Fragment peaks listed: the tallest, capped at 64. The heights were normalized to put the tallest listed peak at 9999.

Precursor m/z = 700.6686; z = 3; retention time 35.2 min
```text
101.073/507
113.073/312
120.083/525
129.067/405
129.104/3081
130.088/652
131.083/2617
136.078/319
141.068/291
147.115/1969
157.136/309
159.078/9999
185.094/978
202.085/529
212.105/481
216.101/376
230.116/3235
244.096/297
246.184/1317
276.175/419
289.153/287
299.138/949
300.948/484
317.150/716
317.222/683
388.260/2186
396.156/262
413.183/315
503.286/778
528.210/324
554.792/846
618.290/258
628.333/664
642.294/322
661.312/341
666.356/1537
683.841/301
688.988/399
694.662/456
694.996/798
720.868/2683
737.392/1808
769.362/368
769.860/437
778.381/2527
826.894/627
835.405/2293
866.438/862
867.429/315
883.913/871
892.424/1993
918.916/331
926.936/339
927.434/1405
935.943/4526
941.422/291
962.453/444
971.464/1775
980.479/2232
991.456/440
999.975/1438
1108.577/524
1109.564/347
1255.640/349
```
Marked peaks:
y1: 147.115
y2: 246.184
y3: 317.222
y4: 388.260
y5: 503.286
y6: 666.356
y7: 737.392
y8: 866.438
y9: 980.479
y10: 1108.577
y10^2+: 554.792
y11: 1255.640
y11^2+: 628.333
y13^2+: 720.868
y14^2+: 778.381
y15^2+: 835.405
y16^2+: 892.424
y17^2+: 935.943
y18^2+: 971.464
y19^2+: 999.975
b2: 159.078
b3: 230.116
b4: 317.150
y1-H2O: 129.104
y1-NH3: 130.088
y12-NH3^2+: 683.841
y15-NH3^2+: 826.894
y16-NH3^2+: 883.913
y17-H2O^2+: 926.936
y17-NH3^2+: 927.434
y19-NH3^2+: 991.456
b2-H2O: 141.068
b3-H2O: 212.105
b4-H2O: 299.138
b5-H2O: 413.183
b6-NH3: 528.210
a2: 131.083
a4: 289.153
p-H2O^3+: 694.662
p-NH3^3+: 694.996
int. GA: 129.067
int. SN: 202.085
int. GAS: 216.101
int. NE: 244.096
int. FK: 276.175
Q immonium: 101.073
F immonium: 120.083
Y immonium: 136.078
Likeliest peptide: TGASNNN[Deamidated]GQFKNEAYDAAVK
Confidence: 0.98
Calculated monoisotopic mass: 2098.9556 Da
Matched intensity: 91%
From protein: Peptide ABC transporter substrate-binding protein (KIJ07_01280, A0ABS7V131)
Location: 460-479
Organism: Leuconostoc gelidum
Observed mass: 2098.984 Da
Residues the ladder does not order: G8-Q9

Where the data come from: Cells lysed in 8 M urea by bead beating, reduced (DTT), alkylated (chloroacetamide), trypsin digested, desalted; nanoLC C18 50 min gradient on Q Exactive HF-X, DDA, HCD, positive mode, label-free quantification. Experimental condition: material: bacterial cells; medium: meat simulation medium; time: exponential growth phase. Proteins were proteolysed with trypsin. The fragmentation method was HCD, and the measurements were made on Q Exactive HF-X.